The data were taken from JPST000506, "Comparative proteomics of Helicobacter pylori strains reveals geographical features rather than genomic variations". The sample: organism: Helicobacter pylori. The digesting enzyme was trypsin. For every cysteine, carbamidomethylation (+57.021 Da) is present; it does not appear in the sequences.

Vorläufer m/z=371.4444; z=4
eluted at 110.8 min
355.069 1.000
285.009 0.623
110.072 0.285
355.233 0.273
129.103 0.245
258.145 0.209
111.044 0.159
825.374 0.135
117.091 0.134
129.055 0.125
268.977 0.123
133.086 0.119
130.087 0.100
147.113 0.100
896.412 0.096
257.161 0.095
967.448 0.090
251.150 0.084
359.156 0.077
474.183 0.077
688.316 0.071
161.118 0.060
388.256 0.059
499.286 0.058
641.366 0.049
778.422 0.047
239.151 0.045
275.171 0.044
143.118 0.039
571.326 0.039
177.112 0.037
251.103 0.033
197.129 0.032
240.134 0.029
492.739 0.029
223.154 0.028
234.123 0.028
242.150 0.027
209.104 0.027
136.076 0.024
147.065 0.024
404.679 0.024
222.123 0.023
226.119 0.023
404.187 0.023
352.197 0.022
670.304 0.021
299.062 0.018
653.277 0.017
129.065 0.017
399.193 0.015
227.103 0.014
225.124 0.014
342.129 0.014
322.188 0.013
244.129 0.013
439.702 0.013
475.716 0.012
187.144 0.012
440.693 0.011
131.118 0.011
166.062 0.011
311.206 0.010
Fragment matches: 147.11 is y1+, 275.17 is y2+, 388.26 is y3+, 244.13 is b2+, 359.16 is b3+, 474.18 is b4+, 688.32 is b6+, 825.37 is b7+, 896.41 is b8+, 967.45 is b9+, 129.10 is y1-H2O+, 130.09 is y1-NH3+, 257.16 is y2-H2O+, 258.15 is y2-NH3+, 499.29 is y4-NH3+, 641.37 is y6-NH3+, 778.42 is y7-NH3+, 226.12 is b2-H2O+, 227.10 is b2-NH3+, 342.13 is b3-NH3+, 670.30 is b6-H2O+, 404.19 is b7-H2O++, 404.68 is b7-NH3++, 439.70 is b8-H2O++, 475.72 is b9-NH3++, 322.19 is LHA internal, 352.20 is TLH internal, 110.07 is Imm-H
Proposed sequence: KDDDTLHAAQLQK
Estimated confidence: 99%
Theoretical neutral mass: 1481.7474 Da
Mass error: +0.7 ppm
Residues whose order the peaks leave open: K1-D2, T5-L6